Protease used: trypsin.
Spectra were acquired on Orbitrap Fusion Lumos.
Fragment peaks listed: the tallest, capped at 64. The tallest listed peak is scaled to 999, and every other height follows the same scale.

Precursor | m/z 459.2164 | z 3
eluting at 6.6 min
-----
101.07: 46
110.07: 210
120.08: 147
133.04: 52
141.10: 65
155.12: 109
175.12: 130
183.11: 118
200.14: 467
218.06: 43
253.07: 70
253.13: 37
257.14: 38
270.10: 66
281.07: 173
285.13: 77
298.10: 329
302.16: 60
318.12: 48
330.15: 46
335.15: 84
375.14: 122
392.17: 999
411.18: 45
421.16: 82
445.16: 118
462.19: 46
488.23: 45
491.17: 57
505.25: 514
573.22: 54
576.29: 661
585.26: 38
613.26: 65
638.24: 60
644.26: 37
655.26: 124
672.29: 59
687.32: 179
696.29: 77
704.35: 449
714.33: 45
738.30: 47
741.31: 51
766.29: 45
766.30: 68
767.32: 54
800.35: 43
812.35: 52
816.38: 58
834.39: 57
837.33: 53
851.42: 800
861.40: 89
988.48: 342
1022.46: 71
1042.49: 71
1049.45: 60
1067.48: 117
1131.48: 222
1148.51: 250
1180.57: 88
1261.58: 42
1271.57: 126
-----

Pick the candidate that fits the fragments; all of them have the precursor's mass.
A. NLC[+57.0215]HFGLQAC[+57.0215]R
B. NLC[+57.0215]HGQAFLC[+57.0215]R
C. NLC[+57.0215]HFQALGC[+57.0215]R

Best fit: C
How many b and y ions match? 8 for A, 6 for B and 13 for C.

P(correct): 99%
Fragment ions: y1 175.12, y2 335.15, y3 392.17, y4 505.25, y4++ 253.13, y5 576.29, y6 704.35, y7 851.42, y8 988.48, y9 1148.51, y10 1261.58, b5 672.29, b6 800.35, y2-NH3 318.12, y3-NH3 375.14, y4-NH3 488.23, y6-NH3 687.32, y7-NH3 834.39, y9-NH3 1131.48, b5-NH3 655.26, a2 200.14, internal GC[+57.0215] 218.06, internal HF-CO 257.14, internal C[+57.0215]H-CO 270.10, internal HF 285.13, internal C[+57.0215]H 298.10, internal LC[+57.0215]H 411.18, internal C[+57.0215]HF 445.16, internal C[+57.0215]HFQ 573.22, Q immonium 101.07, H immonium 110.07, F immonium 120.08, C(cam) immonium 133.04